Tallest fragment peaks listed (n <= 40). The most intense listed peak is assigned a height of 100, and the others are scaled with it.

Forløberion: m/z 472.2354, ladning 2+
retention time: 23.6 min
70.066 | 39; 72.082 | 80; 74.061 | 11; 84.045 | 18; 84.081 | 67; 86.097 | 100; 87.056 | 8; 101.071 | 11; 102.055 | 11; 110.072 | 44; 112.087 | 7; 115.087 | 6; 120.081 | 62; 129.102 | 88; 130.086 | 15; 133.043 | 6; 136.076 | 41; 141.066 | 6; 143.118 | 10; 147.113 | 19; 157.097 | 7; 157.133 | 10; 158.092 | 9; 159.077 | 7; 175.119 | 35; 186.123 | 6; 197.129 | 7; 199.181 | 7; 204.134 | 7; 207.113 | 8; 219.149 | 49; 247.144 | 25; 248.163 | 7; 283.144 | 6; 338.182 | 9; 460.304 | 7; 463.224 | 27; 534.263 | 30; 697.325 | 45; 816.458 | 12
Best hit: VFYAGGSSR (very high)
Chemical formula: C42H62N12O13 | Mass error: +0.3 ppm | Share of listed intensity explained: 42% | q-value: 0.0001 | Neutral mass: 942.456 Da | Order taken from the database: V1-F2, G5-S8
Identified fragments:
70.066 | 39 unknown; 72.082 | 80 Imm-V; 74.061 | 11 unknown; 84.045 | 18 unknown; 84.081 | 67 unknown; 86.097 | 100 unknown; 87.056 | 8 unknown; 101.071 | 11 unknown; 102.055 | 11 unknown; 110.072 | 44 unknown; 112.087 | 7 Imm-R-NH3; 115.087 | 6 unknown; 120.081 | 62 Imm-F; 129.102 | 88 unknown; 130.086 | 15 unknown; 133.043 | 6 unknown; 136.076 | 41 Imm-Y; 141.066 | 6 unknown; 143.118 | 10 unknown; 147.113 | 19 unknown; 157.097 | 7 unknown; 157.133 | 10 unknown; 158.092 | 9 y1-NH3; 159.077 | 7 unknown; 175.119 | 35 y1; 186.123 | 6 unknown; 197.129 | 7 unknown; 199.181 | 7 unknown; 204.134 | 7 unknown; 207.113 | 8 unknown; 219.149 | 49 a2; 247.144 | 25 b2; 248.163 | 7 unknown; 283.144 | 6 unknown; 338.182 | 9 unknown; 460.304 | 7 unknown; 463.224 | 27 y5; 534.263 | 30 y6; 697.325 | 45 y7; 816.458 | 12 unknown

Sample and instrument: The sample analysed here came from Moorella thermoacetica ATCC 39073. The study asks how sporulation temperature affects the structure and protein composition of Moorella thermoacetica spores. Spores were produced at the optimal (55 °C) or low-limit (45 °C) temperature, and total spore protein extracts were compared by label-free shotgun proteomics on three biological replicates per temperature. Sample details: strain: ATCC 39073; material: spores; treatment: sporulation at 55 °C; medium: meat liver agar; extract: total spore protein extract. The peptides come from proteins digested with trypsin. Instrument: Exactive Plus (fragmentation by HCD).